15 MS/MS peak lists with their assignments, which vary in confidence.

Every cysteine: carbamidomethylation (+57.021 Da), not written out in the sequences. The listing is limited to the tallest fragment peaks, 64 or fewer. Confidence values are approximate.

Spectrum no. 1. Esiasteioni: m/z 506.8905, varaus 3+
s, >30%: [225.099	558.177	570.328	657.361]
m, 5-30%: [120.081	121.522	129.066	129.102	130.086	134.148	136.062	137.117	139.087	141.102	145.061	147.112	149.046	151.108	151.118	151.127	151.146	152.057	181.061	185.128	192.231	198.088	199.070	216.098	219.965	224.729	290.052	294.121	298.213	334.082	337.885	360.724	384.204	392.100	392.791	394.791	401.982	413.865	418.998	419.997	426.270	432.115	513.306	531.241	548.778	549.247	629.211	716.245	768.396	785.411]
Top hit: SHS(+79.97)PSASQSGSQLR(+10.01) - 0.95
Chemical formula: C50[13C]6H94N17[15N]4O26P; Theoretical neutral mass: 1517.6499 Da; Precursor mass error: -0.2 ppm; Share of listed intensity explained: 55%; Bond coverage: 9 of 13; Measured neutral mass: 1517.650 Da; Order not shown by the fragments: S1-H2, P4-S7
Annotation: internal SG = 145.061 | y1 = 185.128 | internal SQ-H2O = 198.088 | internal SQ = 216.098 | b2 = 225.099 | b3-H3PO4 = 294.121 | y2 = 298.213 | y7-H2O^2 = 384.204 | b3 = 392.100 | y3 = 426.270 | y4 = 513.306 | b6-H3PO4 = 549.247 | b5-H2O = 558.177 | y5 = 570.328 | b6-H2O = 629.211 | y6 = 657.361 | b7-H2O = 716.245 | y7-NH3 = 768.396 | y7 = 785.411

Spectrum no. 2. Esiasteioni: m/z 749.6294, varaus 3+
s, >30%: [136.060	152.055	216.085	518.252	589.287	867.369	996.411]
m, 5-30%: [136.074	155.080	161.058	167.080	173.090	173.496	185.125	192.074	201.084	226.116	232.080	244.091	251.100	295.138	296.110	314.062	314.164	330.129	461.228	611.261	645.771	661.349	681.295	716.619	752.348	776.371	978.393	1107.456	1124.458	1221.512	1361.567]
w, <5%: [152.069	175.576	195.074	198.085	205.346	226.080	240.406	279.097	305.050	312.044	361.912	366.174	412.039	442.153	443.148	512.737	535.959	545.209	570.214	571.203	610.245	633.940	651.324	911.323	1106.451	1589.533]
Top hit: AEENTDQAS(+79.97)PQEDYAGFER(+10.01) - 0.99
Chemical formula: C83[13C]6H130N21[15N]4O41P; Theoretical neutral mass: 2245.8676 Da; Precursor mass error: -0.6 ppm; Share of listed intensity explained: 46%; Bond coverage: 13 of 18; Measured neutral mass: 2245.866 Da; Order not shown by the fragments: A1-E2, N4-T5, D6-S9
Annotation: immonium Y = 136.074 | a2 = 173.090 | y1 = 185.125 | b2 = 201.084 | internal EN-H2O = 226.080 | internal PQ = 226.116 | internal EN = 244.091 | internal DY-CO = 251.100 | internal DY = 279.097 | y2 = 314.164 | b3 = 330.129 | y3 = 461.228 | y4 = 518.252 | b5 = 545.209 | y5 = 589.287 | y10^2 = 611.261 | y11-H3PO4^2 = 645.771 | y12-H3PO4^2 = 681.295 | y6 = 752.348 | y7 = 867.369 | y8-H2O = 978.393 | y8 = 996.411 | y9-H2O = 1106.451 | y9-NH3 = 1107.456 | y9 = 1124.458 | y10 = 1221.512 | y12-H3PO4 = 1361.567

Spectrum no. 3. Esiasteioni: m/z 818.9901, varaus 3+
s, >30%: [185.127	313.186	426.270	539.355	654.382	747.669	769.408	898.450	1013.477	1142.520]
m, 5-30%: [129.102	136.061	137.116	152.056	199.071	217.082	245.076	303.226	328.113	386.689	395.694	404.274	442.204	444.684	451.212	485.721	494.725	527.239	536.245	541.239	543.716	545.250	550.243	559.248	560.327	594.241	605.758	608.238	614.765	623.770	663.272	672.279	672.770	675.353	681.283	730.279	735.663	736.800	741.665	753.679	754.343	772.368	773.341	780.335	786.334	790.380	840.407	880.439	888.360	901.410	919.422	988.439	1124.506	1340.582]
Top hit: R(+10.01)K(+8.01)TS(+79.97)SDDES(+79.97)EEDEDDLLQR(+10.01) - 0.50 / R(+10.01)K(+8.01)TSS(+79.97)DDES(+79.97)EEDEDDLLQR(+10.01) - 0.45
The fragments leave the site open.
Measured neutral mass: 2453.948 Da
Annotation (first sequence): y1 = 185.127 | internal DE-CO = 217.082 | internal DE = 245.076 | b2 = 303.226 | y2 = 313.186 | b7-H3PO4^2 = 395.694 | b3 = 404.274 | y3 = 426.270 | b7^2 = 444.684 | y4 = 539.355 | b9-H3PO4^2 = 543.716 | b5-H3PO4 = 560.327 | b10-H3PO4^2 = 608.238 | y5 = 654.382 | b6-H3PO4 = 675.353 | y6 = 769.408 | prec-H3PO4^3 = 786.334 | b7-H3PO4 = 790.380 | y7-H2O = 880.439 | b7 = 888.360 | y7 = 898.450 | b8-H3PO4 = 919.422 | y8 = 1013.477 | y9-H2O = 1124.506 | y9 = 1142.520 | y11-H3PO4 = 1340.582

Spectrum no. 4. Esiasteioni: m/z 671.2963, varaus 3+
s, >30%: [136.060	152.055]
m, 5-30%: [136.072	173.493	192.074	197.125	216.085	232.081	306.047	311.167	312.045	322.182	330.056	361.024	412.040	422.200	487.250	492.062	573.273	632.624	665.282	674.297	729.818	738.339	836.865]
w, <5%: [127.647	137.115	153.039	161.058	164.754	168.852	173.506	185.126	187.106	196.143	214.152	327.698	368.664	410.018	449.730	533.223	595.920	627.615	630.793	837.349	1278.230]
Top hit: QLS(+79.97)QQSDGDR(+10.01)DLQEHR(+10.01) - 0.98
Chemical formula: C63[13C]12H123N20[15N]8O34P; Theoretical neutral mass: 2010.8659 Da; Precursor mass error: +0.6 ppm; Share of listed intensity explained: 21%; Bond coverage: 7 of 15; Measured neutral mass: 2010.867 Da; Order not shown by the fragments: Q1-Q4, G8-D9, R10-E14
Annotation: y1 = 185.126 | a2 = 214.152 | b3-H3PO4 = 311.167 | y2 = 322.182 | y7^2 = 487.250 | y9^2 = 573.273 | y10^2 = 630.793 | b5 = 665.282 | y11^2 = 674.297 | y12-NH3^2 = 729.818 | y12^2 = 738.339 | b14-H2O^2 = 836.865 | b14-NH3^2 = 837.349

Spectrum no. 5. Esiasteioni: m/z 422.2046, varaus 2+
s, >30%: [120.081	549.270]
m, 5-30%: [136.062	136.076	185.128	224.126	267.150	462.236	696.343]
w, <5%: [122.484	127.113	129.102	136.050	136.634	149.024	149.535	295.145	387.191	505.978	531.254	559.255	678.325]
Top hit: FFSGYGR(+10.01) - 0.99
Chemical formula: C34[13C]6H52N6[15N]4O10; Theoretical neutral mass: 842.3951 Da; Precursor mass error: -0.5 ppm; Share of listed intensity explained: 85%; Bond coverage: 4 of 6; Measured neutral mass: 842.395 Da; Order not shown by the fragments: G4-G6
Annotation: immonium F = 120.081 | immonium Y = 136.076 | y1 = 185.128 | a2 = 267.150 | b2 = 295.145 | y4 = 462.236 | y5-H2O = 531.254 | y5 = 549.270 | y6-H2O = 678.325 | y6 = 696.343

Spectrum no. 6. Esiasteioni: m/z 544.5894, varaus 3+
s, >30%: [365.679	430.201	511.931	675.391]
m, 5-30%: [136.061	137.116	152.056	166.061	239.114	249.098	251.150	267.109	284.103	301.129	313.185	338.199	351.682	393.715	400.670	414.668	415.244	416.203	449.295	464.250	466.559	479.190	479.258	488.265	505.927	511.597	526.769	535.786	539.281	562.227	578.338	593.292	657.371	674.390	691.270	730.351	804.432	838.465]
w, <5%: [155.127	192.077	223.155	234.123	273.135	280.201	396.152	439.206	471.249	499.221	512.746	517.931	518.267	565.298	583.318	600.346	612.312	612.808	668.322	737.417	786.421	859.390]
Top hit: R(+10.01)LS(+79.97)DEHEPEQR(+10.01)K(+8.01) - 0.99
Chemical formula: C44[13C]18H103N12[15N]10O26P; Theoretical neutral mass: 1630.7459 Da; Precursor mass error: +0.3 ppm; Share of listed intensity explained: 56%; Bond coverage: 8 of 11; Measured neutral mass: 1630.746 Da; Order not shown by the fragments: R1-L2, S3-D4, Q10-R11
Annotation: y1-H2O = 137.116 | y1 = 155.127 | internal EH-CO = 239.114 | internal EH-H2O = 249.098 | internal EH = 267.109 | b2 = 280.201 | y5^2 = 338.199 | b6-H3PO4^2 = 365.679 | y6-H2O^2 = 393.715 | internal EHE = 396.152 | b6^2 = 414.668 | b7-H3PO4^2 = 430.201 | y3 = 449.295 | b4-H3PO4 = 464.250 | y7^2 = 471.249 | b7^2 = 479.190 | prec-H3PO4^3 = 511.931 | y8-H2O^2 = 526.769 | b4 = 562.227 | y4 = 578.338 | y5 = 675.391 | b5 = 691.270 | b6-H3PO4 = 730.351 | y6-H2O = 786.421 | y6 = 804.432 | b7-H3PO4 = 859.390

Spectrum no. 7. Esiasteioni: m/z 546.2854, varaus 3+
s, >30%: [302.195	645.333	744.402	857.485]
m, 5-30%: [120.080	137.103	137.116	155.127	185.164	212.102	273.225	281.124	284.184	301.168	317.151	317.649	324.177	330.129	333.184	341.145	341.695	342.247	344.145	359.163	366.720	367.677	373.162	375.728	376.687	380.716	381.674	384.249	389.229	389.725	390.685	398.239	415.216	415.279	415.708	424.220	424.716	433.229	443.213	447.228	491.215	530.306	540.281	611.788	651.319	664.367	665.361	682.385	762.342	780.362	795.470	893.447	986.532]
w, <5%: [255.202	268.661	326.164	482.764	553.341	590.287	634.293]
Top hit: K(+8.01)K(+8.01)S(+79.97)PNELVDDLFK(+8.01) - 0.99
Chemical formula: C51[13C]18H114N11[15N]6O25P; Theoretical neutral mass: 1635.8335 Da; Precursor mass error: +0.5 ppm; Share of listed intensity explained: 68%; Bond coverage: 9 of 12; Measured neutral mass: 1635.834 Da; Order not shown by the fragments: S3-N5
Annotation: immonium F = 120.080 | b2^2 = 137.116 | y1 = 155.127 | b3-NH3^2 = 212.102 | b2 = 273.225 | y2-H2O = 284.184 | y2 = 302.195 | b5-NH3^2 = 317.649 | b5^2 = 326.164 | internal VDD = 330.129 | internal PNE = 341.145 | b6-H3PO4^2 = 341.695 | b3-H3PO4 = 342.247 | internal DDL = 344.145 | b6^2 = 390.685 | y3 = 415.279 | internal LVDD = 443.213 | b7^2 = 447.228 | internal DDLF = 491.215 | y4 = 530.306 | prec-H2O^3 = 540.281 | b5-H3PO4 = 553.341 | b10^2 = 611.788 | b5-NH3 = 634.293 | y5 = 645.333 | b5 = 651.319 | b6-H3PO4 = 682.385 | y6 = 744.402 | b6 = 780.362 | b7-H3PO4 = 795.470 | y7 = 857.485 | b7 = 893.447 | y8 = 986.532

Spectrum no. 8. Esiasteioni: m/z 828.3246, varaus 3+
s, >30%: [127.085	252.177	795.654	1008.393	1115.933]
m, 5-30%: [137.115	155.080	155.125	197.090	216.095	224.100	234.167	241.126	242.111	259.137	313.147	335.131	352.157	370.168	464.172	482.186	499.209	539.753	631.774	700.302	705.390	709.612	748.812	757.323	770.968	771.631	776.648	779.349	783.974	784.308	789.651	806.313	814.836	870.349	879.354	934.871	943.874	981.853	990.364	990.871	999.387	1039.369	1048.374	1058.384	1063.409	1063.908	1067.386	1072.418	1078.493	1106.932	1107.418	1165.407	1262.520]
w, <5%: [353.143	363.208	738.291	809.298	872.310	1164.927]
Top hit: GPSQEEEDNHS(+79.97)DEEDR(+10.01)ASEPK(+8.01) - 0.99
Chemical formula: C81[13C]12H142N23[15N]6O48P; Theoretical neutral mass: 2481.9524 Da; Precursor mass error: -0.2 ppm; Share of listed intensity explained: 63%; Bond coverage: 10 of 20; Measured neutral mass: 2481.952 Da; Order not shown by the fragments: E6-D8, N9-D12, E13-D15, R16-E19
Annotation: a2 = 127.085 | y1-H2O = 137.115 | b2 = 155.080 | y1 = 155.125 | internal SQ = 216.095 | b3-H2O = 224.100 | y2-H2O = 234.167 | b3 = 242.111 | y2 = 252.177 | internal PSQ = 313.147 | b4-H2O = 352.157 | b4-NH3 = 353.143 | y3-H2O = 363.208 | b4 = 370.168 | b5-NH3 = 482.186 | b5 = 499.209 | y9^2 = 539.753 | y11-H3PO4^2 = 631.774 | y12-H3PO4^2 = 700.302 | y6 = 705.390 | y13-H3PO4^2 = 757.323 | prec-H3PO4^3 = 795.654 | y13^2 = 806.313 | y20^3 = 809.298 | y14-H3PO4^2 = 814.836 | b8 = 872.310 | y15-H3PO4^2 = 879.354 | y16-H3PO4^2 = 943.874 | y17-H3PO4^2 = 1008.393 | y17-H2O^2 = 1048.374 | y9 = 1078.493

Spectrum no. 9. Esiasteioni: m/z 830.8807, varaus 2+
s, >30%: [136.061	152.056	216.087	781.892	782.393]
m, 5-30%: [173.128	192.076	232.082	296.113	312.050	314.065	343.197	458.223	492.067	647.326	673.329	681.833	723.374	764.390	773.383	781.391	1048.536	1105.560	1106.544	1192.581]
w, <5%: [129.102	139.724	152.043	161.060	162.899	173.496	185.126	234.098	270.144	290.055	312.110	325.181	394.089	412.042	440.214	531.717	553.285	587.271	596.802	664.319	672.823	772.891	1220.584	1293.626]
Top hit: SIS(+79.97)TSGPLDK(+8.01)EDTGR(+10.01) - 0.85 / S(+79.97)ISTSGPLDK(+8.01)EDTGR(+10.01) - 0.10
The fragments leave the site open.
Chemical formula: C51[13C]12H108N13[15N]6O30P; Theoretical neutral mass: 1659.7472 Da; Precursor mass error: -0.2 ppm; Share of listed intensity explained: 39%; Bond coverage: 9 of 14; Measured neutral mass: 1659.747 Da; Order not shown by the fragments: S1-S3, P7-D9, T13-G14
Annotation (first sequence): a2 = 173.128 | y1 = 185.126 | b3-H3PO4 = 270.144 | y3-H2O = 325.181 | y3 = 343.197 | y4-H2O = 440.214 | y4 = 458.223 | y10^2 = 553.285 | y5 = 587.271 | y11^2 = 596.802 | y12^2 = 647.326 | y13-H3PO4^2 = 681.833 | y6 = 723.374 | prec-H3PO4^2 = 781.892 | prec-H3PO4^2 isotope = 782.393 | y9 = 1048.536 | y10 = 1105.560 | y11 = 1192.581 | b12-H3PO4 = 1220.584 | y12 = 1293.626

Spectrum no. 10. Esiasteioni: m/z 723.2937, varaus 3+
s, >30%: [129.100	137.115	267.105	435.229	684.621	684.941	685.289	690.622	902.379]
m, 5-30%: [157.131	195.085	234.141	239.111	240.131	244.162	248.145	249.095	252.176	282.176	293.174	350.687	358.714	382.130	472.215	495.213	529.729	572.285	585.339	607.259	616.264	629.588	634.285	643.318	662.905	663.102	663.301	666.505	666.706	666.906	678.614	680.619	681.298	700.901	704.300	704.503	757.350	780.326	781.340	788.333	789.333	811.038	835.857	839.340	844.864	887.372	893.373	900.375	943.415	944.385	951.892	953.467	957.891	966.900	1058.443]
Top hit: HEDLQTDES(+79.97)SMDDR(+10.01)HPR(+10.01) - 0.55 / HEDLQTDESS(+79.97)MDDR(+10.01)HPR(+10.01) - 0.40
The fragments leave the site open.
Measured neutral mass: 2166.859 Da
Annotation (first sequence): a2 = 239.111 | b2-H2O = 249.095 | b2 = 267.105 | y2 = 282.176 | y4^2 = 293.174 | y5^2 = 350.687 | b3 = 382.130 | b4 = 495.213 | y4 = 585.339 | y10-H3PO4^2 = 616.264 | prec-H3PO4^3 = 690.622 | y13-H3PO4^2 = 788.333 | b7 = 839.340 | y14-H3PO4^2 = 844.864 | y15-H3PO4^2 = 902.379 | y16-H3PO4^2 = 966.900

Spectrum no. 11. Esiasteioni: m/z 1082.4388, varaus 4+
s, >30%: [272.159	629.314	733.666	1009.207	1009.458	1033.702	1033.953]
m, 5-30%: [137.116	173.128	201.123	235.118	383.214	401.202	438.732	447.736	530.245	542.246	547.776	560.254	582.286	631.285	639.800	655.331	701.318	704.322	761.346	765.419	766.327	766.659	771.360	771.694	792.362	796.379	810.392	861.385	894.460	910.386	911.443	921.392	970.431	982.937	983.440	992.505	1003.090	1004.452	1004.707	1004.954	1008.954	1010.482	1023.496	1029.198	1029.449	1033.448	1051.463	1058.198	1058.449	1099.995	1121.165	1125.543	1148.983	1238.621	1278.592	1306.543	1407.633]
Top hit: SLEETLHTVDLS(+79.97)S(+79.97)DDDLPHDEEALEDS(+79.97)AEEK(+8.01)VEESR(+10.01) - 0.99
Chemical formula: C155[13C]12H265N38[15N]6O83P3; Theoretical neutral mass: 4325.7306 Da; Precursor mass error: -1.0 ppm; Share of listed intensity explained: 44%; Bond coverage: 16 of 35; Measured neutral mass: 4325.726 Da; Order not shown by the fragments: S1-L2, E3-T5, L6-H7, V9-D10, S12-L17, P18-D26, S35-R36
Annotation: a2 = 173.128 | b2 = 201.123 | internal PH = 235.118 | y2 = 272.159 | y6^2 = 383.214 | y3 = 401.202 | y7-H2O^2 = 438.732 | y7^2 = 447.736 | y4 = 530.245 | b5-H2O = 542.246 | y9^2 = 547.776 | b5 = 560.254 | y10-H3PO4^2 = 582.286 | y5 = 629.314 | y10^2 = 631.285 | y11-H3PO4^2 = 639.800 | b6-H2O = 655.331 | y12-H3PO4^2 = 704.322 | y6 = 765.419 | y19^3 = 766.327 | y19^3 isotope = 766.659 | y14-H3PO4^2 = 796.379 | b7 = 810.392 | y7 = 894.460 | b8 = 911.443 | y17-H3PO4^2 = 982.937 | y17-H3PO4^2 isotope = 983.440 | b9-H2O = 992.505 | y8 = 1023.496 | y18-H3PO4^2 = 1051.463 | y19-H3PO4^2 = 1099.995 | b10 = 1125.543 | y19^2 = 1148.983 | b11 = 1238.621 | y11-H3PO4 = 1278.592 | y12-H3PO4 = 1407.633

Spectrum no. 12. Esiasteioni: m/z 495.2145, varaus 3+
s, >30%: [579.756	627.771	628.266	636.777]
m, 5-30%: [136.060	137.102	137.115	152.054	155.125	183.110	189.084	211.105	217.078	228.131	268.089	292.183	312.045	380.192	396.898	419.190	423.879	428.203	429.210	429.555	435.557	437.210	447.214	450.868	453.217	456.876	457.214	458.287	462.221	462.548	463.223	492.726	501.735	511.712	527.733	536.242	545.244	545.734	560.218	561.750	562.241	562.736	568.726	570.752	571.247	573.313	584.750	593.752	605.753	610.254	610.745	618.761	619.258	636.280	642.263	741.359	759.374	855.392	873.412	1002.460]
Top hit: LNSS(+79.97)ENGEDR(+10.01)HK(+8.01) - 0.50 / LNS(+79.97)SENGEDR(+10.01)HK(+8.01) - 0.50
The fragments leave the site open.
Measured neutral mass: 1482.622 Da
Annotation (first sequence): y1-H2O = 137.115 | y1 = 155.125 | b2-NH3 = 211.105 | b2 = 228.131 | y2 = 292.183 | y6^2 = 380.192 | internal DR(+10.01)H = 419.190 | y7-H2O^2 = 428.203 | y7^2 = 437.210 | y3 = 458.287 | prec-H3PO4^3 = 462.548 | y8-H2O^2 = 492.726 | y8^2 = 501.735 | y9-H3PO4^2 = 536.242 | y4 = 573.313 | y10-H3PO4^2 = 579.756 | y11-H3PO4^2 = 636.777 | y6-H2O = 741.359 | y6 = 759.374 | y7 = 873.412 | y8 = 1002.460

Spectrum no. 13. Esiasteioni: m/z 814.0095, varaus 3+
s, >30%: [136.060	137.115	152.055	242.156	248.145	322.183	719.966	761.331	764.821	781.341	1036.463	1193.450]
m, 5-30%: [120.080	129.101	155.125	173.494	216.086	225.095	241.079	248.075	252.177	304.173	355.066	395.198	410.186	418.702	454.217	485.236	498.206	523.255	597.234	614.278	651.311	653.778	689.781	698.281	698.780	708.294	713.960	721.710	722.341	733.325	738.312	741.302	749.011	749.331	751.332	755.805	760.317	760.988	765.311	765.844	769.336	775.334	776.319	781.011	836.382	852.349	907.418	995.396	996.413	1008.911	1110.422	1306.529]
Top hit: ALHSNQANAELT(+79.97)DDEHENESK(+8.01) - 0.99
Chemical formula: C88[13C]6H147N28[15N]2O44P; Theoretical neutral mass: 2439.0067 Da; Precursor mass error: -0.0 ppm; Share of listed intensity explained: 45%; Bond coverage: 14 of 20; Measured neutral mass: 2439.007 Da; Order not shown by the fragments: A1-H3, S4-N5, L11-T12, D14-E15, N18-E19
Annotation: y1-H2O = 137.115 | y1 = 155.125 | y2 = 242.156 | b3-H2O = 304.173 | b3 = 322.183 | b8-NH3^2 = 410.186 | b8^2 = 418.702 | b9^2 = 454.217 | y4 = 485.236 | y8^2 = 498.206 | b5 = 523.255 | y10-H3PO4^2 = 597.234 | y5 = 614.278 | b6 = 651.311 | y11-H3PO4^2 = 653.778 | b7 = 722.341 | y6-H2O = 733.325 | y6 = 751.332 | prec-H3PO4^3 = 781.341 | b8 = 836.382 | b9 = 907.418 | y8 = 995.396 | y8 isotope = 996.413 | b10 = 1036.463 | y9 = 1110.422 | y10-H3PO4 = 1193.450 | y11-H3PO4 = 1306.529

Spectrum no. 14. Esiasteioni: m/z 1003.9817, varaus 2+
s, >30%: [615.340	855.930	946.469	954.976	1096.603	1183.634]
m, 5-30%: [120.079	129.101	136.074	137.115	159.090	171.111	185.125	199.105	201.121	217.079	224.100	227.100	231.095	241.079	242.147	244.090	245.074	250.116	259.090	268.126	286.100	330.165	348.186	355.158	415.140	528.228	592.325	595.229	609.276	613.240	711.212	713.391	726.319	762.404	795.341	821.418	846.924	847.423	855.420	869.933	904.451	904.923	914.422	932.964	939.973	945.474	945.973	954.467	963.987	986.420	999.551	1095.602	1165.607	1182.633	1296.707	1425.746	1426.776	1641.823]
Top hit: TPS(+79.97)SEEISPTK(+8.01)FPGLYR(+10.01) - 0.95
Chemical formula: C74[13C]12H134N15[15N]6O31P; Theoretical neutral mass: 2005.9517 Da; Precursor mass error: -1.4 ppm; Share of listed intensity explained: 68%; Bond coverage: 11 of 16; Measured neutral mass: 2005.949 Da; Order not shown by the fragments: T1-P2, S4-E5, T10-K11, P13-L15
Annotation: immonium F = 120.079 | immonium Y = 136.074 | a2 = 171.111 | y1 = 185.125 | b2 = 199.105 | internal IS = 201.121 | internal SE = 217.079 | internal EE-CO = 231.095 | internal EE-H2O = 241.079 | internal EE = 259.090 | b3-H3PO4 = 268.126 | internal EIS = 330.165 | y2 = 348.186 | b4-H3PO4 = 355.158 | y10^2 = 592.325 | b6-H3PO4 = 613.240 | y5 = 615.340 | b6 = 711.212 | y12^2 = 713.391 | b7-H3PO4 = 726.319 | y6 = 762.404 | y14^2 = 821.418 | y15-H3PO4^2 = 855.930 | y16-H3PO4^2 = 904.451 | y15^2 = 904.923 | prec-H3PO4^2 = 954.976 | y8 = 999.551 | y9 = 1096.603 | y10-H2O = 1165.607 | y10 = 1183.634 | y11 = 1296.707 | y12 = 1425.746 | y14 = 1641.823

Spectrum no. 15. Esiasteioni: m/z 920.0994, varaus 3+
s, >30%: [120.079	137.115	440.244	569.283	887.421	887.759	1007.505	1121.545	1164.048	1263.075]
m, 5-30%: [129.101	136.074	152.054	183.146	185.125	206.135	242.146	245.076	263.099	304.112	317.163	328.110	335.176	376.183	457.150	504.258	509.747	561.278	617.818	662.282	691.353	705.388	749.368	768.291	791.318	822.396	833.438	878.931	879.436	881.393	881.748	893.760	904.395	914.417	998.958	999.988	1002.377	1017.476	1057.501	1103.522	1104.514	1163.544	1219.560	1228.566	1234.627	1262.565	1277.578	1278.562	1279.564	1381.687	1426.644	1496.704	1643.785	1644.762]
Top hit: K(+8.01)S(+79.97)EPDDELLFDFLNSSQK(+8.01)EPTGR(+10.01) - 0.99
Chemical formula: C97[13C]18H179N22[15N]8O45P; Theoretical neutral mass: 2757.2745 Da; Precursor mass error: +0.7 ppm; Share of listed intensity explained: 77%; Bond coverage: 17 of 22; Measured neutral mass: 2757.276 Da; Order not shown by the fragments: K1-S2, P4-D5, E7-L8, P20-T21
Annotation: immonium F = 120.079 | y1 = 185.125 | b2-H3PO4 = 206.135 | y2 = 242.146 | internal DE = 245.076 | internal FD = 263.099 | b2 = 304.112 | internal PDD = 328.110 | b3-H3PO4 = 335.176 | internal LFD = 376.183 | y4 = 440.244 | internal EPDD = 457.150 | y9^2 = 504.258 | y10^2 = 561.278 | y5 = 569.283 | y11^2 = 617.818 | b6-H3PO4 = 662.282 | y12^2 = 691.353 | y6 = 705.388 | b7-H3PO4 = 791.318 | y14^2 = 822.396 | y7 = 833.438 | y15^2 = 878.931 | y15^2 isotope = 879.436 | prec-H3PO4^3 = 887.421 | prec-H3PO4^3 isotope = 887.759 | b8-H3PO4 = 904.395 | prec-NH3^3 = 914.417 | y17^2 = 999.988 | b8 = 1002.377 | y9 = 1007.505 | b9-H3PO4 = 1017.476 | y18^2 = 1057.501 | y10-H2O = 1103.522 | y10-NH3 = 1104.514 | y10 = 1121.545 | y20^2 = 1163.544 | y20^2 isotope = 1164.048 | y21-NH3^2 = 1219.560 | y11 = 1234.627 | b22-H2O^2 = 1278.562 | b11-H3PO4 = 1279.564 | y12 = 1381.687 | b12-H3PO4 = 1426.644 | y13 = 1496.704 | y14 = 1643.785 | y14 isotope = 1644.762

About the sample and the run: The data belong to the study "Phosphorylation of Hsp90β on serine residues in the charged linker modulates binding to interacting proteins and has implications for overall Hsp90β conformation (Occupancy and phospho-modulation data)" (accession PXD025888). Biological source: Homo sapiens. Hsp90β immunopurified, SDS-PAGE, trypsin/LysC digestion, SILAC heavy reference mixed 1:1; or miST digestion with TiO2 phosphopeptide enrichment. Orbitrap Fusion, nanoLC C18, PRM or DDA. Note that the instrument was Orbitrap Fusion.